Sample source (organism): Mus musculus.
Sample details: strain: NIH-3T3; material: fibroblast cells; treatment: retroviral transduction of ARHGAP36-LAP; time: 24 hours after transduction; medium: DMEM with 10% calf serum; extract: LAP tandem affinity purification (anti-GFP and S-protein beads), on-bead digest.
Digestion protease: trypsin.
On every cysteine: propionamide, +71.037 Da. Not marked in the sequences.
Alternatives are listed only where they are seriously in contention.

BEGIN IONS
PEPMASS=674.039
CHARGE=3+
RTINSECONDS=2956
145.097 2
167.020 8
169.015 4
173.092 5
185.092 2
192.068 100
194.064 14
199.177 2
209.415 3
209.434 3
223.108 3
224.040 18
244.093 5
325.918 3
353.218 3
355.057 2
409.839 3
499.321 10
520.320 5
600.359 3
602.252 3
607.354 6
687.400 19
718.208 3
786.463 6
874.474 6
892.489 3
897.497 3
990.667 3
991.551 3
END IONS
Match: LGLHVSPSTVDQVSTPLAAK (0.90)
Molecular formula: C89H150N24O29
Calculated mass: 2019.1001 Da
Intensity explained: 26%
Bonds covered: 8 of 19
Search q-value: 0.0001
Measured neutral mass: 2019.095 Da
Order not fixed by the main ion series: L1-V5, P7-T9, D11-Q12, S14-T15, P16-L17, A18-K20
Peak annotations: {"145.097": "y3++", "353.218": "int. PLAA", "499.321": "y5", "520.320": "b5", "607.354": "b6", "687.400": "y7", "786.463": "y8", "874.474": "b9-H2O", "892.489": "b9", "897.497": "y9-NH3", "991.551": "b10"}